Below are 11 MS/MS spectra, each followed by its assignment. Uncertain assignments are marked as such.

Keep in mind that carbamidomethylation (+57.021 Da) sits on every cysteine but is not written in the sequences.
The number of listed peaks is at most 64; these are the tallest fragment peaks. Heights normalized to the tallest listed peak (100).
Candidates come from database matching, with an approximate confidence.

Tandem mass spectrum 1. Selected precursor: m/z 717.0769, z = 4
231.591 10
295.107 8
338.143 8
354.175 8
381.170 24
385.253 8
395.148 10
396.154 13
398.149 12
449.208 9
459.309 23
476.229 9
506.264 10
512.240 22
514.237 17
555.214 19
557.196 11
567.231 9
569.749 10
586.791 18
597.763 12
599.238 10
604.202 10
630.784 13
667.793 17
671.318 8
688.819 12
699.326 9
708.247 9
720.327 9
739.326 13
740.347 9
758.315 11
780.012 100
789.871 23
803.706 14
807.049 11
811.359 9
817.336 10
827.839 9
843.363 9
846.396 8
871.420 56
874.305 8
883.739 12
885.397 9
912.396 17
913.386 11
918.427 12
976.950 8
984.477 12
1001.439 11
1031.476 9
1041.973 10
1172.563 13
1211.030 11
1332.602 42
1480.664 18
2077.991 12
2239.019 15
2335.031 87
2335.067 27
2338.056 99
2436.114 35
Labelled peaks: 459.31 is y_4, 871.42 is y_7 +HCD, 1172.56 is y_10 +GML, 586.79 is y_10 2+, 1332.60 is y_11 +C, 740.35 is y_12 2+ +F, 789.87 is y_13 2+ +V, 2239.02 is y_18, 385.25 is y_3-NH3, 1031.48 is y_17-NH3 2+, 512.24 is b_6-H2O, 758.32 is int PCQKED
Call: GGSQTVPCQKEDVFCGMLHCDGVKR
Reliability: good, 90%
Order not fixed by the main ion series: G1-P7, C8-D12, G16-L18, H19-D21, G22-R25

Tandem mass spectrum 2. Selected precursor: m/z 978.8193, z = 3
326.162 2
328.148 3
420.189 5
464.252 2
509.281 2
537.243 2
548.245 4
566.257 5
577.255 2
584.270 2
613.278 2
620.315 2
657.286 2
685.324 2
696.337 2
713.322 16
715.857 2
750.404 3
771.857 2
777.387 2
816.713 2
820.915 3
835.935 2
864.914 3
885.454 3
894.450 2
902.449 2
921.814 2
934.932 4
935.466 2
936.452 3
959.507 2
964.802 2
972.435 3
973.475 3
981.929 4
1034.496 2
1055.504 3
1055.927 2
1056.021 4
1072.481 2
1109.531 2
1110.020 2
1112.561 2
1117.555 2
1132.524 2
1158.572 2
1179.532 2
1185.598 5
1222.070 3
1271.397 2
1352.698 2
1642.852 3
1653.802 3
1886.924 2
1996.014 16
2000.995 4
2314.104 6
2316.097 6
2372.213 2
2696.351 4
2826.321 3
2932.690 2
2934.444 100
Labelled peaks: 777.39 is y_6, 935.47 is y_8 +TG, 715.86 is y_13 2+, 820.92 is y_15 2+ +PL, 902.45 is y_16 2+ +Y, 613.28 is b_6, 696.34 is b_12 2+, 864.91 is b_15 2+ +LHS, 1886.92 is b_17 +AS, 1117.56 is y_10-H2O, 2934.44 is prec
Call: GEAAHFEYLLYPLHSASITGLDTCIR
Reliability: good, 90%
Taxon: Mus musculus | Order not fixed by the main ion series: G1-F6, E7-L10, H14-S15, A16-S17, T19-G20, L21-R26

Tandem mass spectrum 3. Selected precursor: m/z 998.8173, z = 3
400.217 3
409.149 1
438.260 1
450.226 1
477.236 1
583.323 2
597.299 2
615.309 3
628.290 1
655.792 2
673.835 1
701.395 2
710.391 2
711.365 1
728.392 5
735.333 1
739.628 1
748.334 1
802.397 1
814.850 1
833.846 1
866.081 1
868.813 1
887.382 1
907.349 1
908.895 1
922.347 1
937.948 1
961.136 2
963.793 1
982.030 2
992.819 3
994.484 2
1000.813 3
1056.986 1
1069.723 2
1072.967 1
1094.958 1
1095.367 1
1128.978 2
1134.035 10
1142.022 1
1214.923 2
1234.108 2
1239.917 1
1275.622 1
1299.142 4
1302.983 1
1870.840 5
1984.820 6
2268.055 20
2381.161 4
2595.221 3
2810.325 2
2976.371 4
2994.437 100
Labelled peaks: 887.38 is y_17 2+, 1870.84 is y_18 +P, 1134.04 is y_22 2+, 2595.22 is y_25 +QSI, 2810.33 is y_28 +SGA, 400.22 is b_5, 615.31 is b_7 +QS, 728.39 is b_8 +I, 597.30 is b_7-H2O, 710.39 is b_8-H2O, 711.37 is b_8-NH3, 994.48 is b_11-NH3, 992.82 is prec-H2O 3+, 2994.44 is prec
Call: LASGAQSIPADIPAHAEGPSSEEEGFAVEK
Reliability: tentative, 60%
Next best: something else (tentative, 40%)

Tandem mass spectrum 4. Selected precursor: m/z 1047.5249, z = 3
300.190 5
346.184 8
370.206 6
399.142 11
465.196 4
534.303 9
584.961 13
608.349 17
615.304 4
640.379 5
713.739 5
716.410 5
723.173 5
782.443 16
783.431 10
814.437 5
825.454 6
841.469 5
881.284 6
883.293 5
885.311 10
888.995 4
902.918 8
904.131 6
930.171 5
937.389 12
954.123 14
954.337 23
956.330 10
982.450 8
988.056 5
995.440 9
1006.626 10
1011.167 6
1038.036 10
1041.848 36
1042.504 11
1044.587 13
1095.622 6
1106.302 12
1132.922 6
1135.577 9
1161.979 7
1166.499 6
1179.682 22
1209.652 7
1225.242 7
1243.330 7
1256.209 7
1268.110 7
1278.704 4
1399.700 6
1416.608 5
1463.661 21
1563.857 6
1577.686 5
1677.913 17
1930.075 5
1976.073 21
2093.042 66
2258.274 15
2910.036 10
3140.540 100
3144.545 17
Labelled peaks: 346.18 is y_3 +GNR, 883.29 is y_7, 954.34 is y_8 +A, 1166.50 is y_10 +IV, 1463.66 is y_13 +PTV, 1577.69 is y_14 +N, 608.35 is b_6, 534.30 is b_11 2+, 1563.86 is b_16, 782.44 is b_16 2+, 1677.91 is b_17 +N, 988.06 is b_20 2+ +PTV, 1044.59 is b_21 2+ +I, 2258.27 is b_23 +VA, 1209.65 is b_24 2+ +C, 1041.85 is prec-NH3 3+
Call: SPVPARPPPAPLPANTNPTVIVACCGCGNR
Reliability: good, 90%
Taxon: Mus musculus | Order not fixed by the main ion series: S1-R6, P7-P11, L12-T16, P18-V20, C25-C27, G28-R30

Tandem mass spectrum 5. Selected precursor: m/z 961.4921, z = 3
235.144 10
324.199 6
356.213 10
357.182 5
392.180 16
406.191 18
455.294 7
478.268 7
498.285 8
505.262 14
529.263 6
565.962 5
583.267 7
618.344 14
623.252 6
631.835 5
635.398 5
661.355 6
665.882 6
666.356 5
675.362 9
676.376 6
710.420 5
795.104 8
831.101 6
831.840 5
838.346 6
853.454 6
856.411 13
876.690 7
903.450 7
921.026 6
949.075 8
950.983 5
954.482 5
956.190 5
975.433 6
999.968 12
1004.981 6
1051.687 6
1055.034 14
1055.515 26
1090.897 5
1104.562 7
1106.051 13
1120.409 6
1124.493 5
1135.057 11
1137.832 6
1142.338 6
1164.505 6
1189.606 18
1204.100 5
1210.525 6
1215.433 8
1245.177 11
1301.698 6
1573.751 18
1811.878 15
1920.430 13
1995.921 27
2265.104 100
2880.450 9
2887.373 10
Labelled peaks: 1573.75 is y_13, 1995.92 is y_17, 1104.56 is y_19 2+ +VL, 2265.10 is y_20 +G, 1189.61 is y_21 2+ +L, 392.18 is b_3 +VYE, 505.26 is b_4 +L, 618.34 is b_5 +L, 675.36 is b_6 +G, 235.14 is a_2, 356.21 is int ELL
Call: VYELLGVLGEVHPSEMINHSENLFR
Reliability: good, 90%
Taxon: Mus musculus | Order not fixed by the main ion series: V1-E3, V7-L8, G9-H12, P13-R25

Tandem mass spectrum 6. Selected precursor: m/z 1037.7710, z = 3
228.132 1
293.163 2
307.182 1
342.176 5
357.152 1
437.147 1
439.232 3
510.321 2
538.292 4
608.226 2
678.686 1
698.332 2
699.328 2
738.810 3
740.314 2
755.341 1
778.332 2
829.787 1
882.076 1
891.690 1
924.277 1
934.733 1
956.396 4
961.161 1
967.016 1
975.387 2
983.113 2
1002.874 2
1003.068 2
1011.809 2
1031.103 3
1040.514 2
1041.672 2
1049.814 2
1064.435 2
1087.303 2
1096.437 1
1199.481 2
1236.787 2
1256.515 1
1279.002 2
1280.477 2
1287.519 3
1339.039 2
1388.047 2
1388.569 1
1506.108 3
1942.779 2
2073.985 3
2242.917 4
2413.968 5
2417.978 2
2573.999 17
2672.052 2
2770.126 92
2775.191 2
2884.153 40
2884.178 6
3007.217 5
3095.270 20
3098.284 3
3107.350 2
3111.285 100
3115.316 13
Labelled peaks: 738.81 is y_11 2+, 2413.97 is y_20, 2574.00 is y_21 +C, 1287.52 is y_21 2+, 2770.13 is y_23 +PV, 2884.15 is y_24 +N, 228.13 is b_2 +NL, 342.18 is b_3 +N, 439.23 is b_4 +P, 538.29 is b_5 +V, 698.33 is b_6 +C, 755.34 is b_7 +G, 1339.04 is b_23 2+, 1279.00 is y_21-NH3 2+, 3111.29 is prec
Call: NLNPVCGDDGQTYSNPCMLCHENLM[+15.9949]R
Reliability: tentative, 45%
Next best: NLNPVCGDDGQTYSNPCM[+15.9949]LCHENLMR (tentative, 45%)
Same sequence; the site is what is uncertain.
Taxon: Mus musculus

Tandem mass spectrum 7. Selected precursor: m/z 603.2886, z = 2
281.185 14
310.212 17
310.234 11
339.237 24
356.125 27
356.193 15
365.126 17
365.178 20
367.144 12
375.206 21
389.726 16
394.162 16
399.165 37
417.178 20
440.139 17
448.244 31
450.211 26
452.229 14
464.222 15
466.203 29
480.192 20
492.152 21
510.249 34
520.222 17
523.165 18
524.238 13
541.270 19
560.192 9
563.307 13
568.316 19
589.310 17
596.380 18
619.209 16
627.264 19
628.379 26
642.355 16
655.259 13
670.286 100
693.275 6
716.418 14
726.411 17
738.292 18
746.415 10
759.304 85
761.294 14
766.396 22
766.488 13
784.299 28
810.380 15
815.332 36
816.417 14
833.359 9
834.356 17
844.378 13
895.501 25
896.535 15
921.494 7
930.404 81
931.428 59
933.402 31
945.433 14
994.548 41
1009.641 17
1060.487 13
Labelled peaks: 510.25 is y_4, 670.29 is y_5 +C, 833.36 is y_6 +Y, 417.18 is y_6 2+, 930.40 is b_7, 815.33 is y_6-H2O, 356.19 is b_3-NH3, 784.30 is int PYCSFE
Call: FKPYCSFEK
Reliability: firm, 98%
Taxon: Mus musculus | Order not fixed by the main ion series: F1-P3, S6-F7, E8-K9

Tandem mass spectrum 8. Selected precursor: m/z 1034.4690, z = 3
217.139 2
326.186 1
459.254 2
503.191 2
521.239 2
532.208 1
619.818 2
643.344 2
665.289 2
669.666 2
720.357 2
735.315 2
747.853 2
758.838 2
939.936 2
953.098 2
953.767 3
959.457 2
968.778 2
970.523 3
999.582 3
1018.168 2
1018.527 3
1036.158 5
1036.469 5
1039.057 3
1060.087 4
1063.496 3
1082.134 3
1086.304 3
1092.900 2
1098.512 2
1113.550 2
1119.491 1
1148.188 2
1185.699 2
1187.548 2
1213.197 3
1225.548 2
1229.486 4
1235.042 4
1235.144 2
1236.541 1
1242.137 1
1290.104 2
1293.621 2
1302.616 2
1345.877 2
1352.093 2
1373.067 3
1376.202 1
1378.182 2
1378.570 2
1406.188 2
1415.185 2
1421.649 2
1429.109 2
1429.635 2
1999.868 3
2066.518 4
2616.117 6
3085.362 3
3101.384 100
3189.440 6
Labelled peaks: 665.29 is y_5, 1429.11 is y_23 2+, 953.10 is y_23 3+, 1225.55 is y_20-H2O 2+, 217.14 is a_2, 3101.38 is prec
Call: MLLEFTDTSYEEKRYICGEAPDYDR
Reliability: tentative, 60%
Next best: VCEELGCESGPGGRNSLCGYQIRMESR (speculative, 10%); something else (speculative, 30%)
Different peptides fit this precursor.

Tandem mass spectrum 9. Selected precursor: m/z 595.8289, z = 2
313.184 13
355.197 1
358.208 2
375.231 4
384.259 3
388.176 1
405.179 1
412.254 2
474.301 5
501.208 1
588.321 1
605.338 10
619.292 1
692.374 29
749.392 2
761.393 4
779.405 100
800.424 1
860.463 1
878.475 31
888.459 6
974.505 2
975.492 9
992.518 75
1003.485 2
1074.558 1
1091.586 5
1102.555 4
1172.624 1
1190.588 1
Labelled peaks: 375.23 is y_3 +SLR, 474.30 is y_4 +V, 605.34 is y_5 +M, 692.37 is y_6 +S, 779.41 is y_7 +S, 878.48 is y_8 +V, 992.52 is y_9 +N, 1091.59 is y_10 +V, 313.18 is b_3 +VVN, 412.25 is b_4 +V, 358.21 is y_3-NH3, 588.32 is y_5-NH3, 761.39 is y_7-H2O, 860.46 is y_8-H2O, 974.51 is y_9-H2O, 975.49 is y_9-NH3, 1074.56 is y_10-NH3, 384.26 is a_4, 405.18 is int VSSM
Call: VVNVSSMVSLR
Reliability: firm, 99%
Taxon: Mus musculus | Order not fixed by the main ion series: S9-R11

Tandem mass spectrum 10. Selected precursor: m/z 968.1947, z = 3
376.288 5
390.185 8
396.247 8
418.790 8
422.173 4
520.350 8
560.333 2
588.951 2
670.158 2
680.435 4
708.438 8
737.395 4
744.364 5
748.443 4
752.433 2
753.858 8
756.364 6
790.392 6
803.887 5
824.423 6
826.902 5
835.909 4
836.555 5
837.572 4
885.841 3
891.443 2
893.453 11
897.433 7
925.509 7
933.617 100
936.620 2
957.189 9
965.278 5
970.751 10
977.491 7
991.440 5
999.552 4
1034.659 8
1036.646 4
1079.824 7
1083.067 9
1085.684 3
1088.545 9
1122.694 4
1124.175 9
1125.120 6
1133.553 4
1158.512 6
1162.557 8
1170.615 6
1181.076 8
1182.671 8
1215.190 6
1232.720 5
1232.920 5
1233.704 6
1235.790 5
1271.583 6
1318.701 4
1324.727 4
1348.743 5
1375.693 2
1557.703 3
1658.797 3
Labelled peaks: 836.56 is y_8, 418.79 is y_8 2+, 933.62 is y_9 +P, 1034.66 is y_10 +T, 1232.72 is y_23 2+, 891.44 is b_16 2+, 1348.74 is y_25-H2O 2+, 744.36 is b_14-H2O 2+, 520.35 is int PPLVL
Call: STSYPSLLSHLTSMYLSTPPLVLPVAK
Reliability: tentative, 60%
Next best: something else (tentative, 40%)

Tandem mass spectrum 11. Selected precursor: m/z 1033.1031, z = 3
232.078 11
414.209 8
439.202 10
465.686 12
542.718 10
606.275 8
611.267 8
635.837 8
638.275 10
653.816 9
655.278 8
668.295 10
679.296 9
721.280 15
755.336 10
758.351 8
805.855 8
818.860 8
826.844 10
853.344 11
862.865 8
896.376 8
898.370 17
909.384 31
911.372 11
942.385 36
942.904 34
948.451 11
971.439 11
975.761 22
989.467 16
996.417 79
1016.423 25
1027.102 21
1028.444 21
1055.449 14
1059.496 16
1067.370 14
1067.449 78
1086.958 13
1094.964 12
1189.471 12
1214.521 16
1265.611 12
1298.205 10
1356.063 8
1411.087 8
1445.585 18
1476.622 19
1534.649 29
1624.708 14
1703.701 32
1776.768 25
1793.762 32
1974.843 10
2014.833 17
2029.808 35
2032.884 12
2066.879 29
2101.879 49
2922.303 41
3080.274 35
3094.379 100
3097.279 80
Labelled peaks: 606.28 is y_5, 909.38 is y_8 +STD, 996.42 is y_9 +S, 1067.45 is y_10 +A, 1214.52 is y_11 +F, 1445.59 is y_13 +CA, 896.38 is y_17 2+, 758.35 is b_7, 1059.50 is b_10 +MVA, 942.39 is b_18 2+, 2101.88 is b_20 +FA, 1094.96 is b_21 2+ +S, 1476.62 is b_14-H2O, 1027.10 is prec-H2O 3+, 3097.28 is prec
Call: LSESGFHMVACSSTGTCAFASSTDQSEDK
Reliability: good, 90%
Taxon: Mus musculus | Order not fixed by the main ion series: L1-H7, M8-A10, C11-S12, S13-T16, C17-A18, S22-D24, Q25-K29

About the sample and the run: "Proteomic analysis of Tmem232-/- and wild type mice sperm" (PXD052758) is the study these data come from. Sample organism: Mus musculus. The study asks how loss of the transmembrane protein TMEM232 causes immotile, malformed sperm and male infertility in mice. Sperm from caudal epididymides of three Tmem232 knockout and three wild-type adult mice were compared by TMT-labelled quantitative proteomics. Peptides were generated by digestion with trypsin. Instrument: timsTOF Pro. These are deconvoluted peaks, so an ion of higher charge, the precursor included, can appear at its 1+ m/z.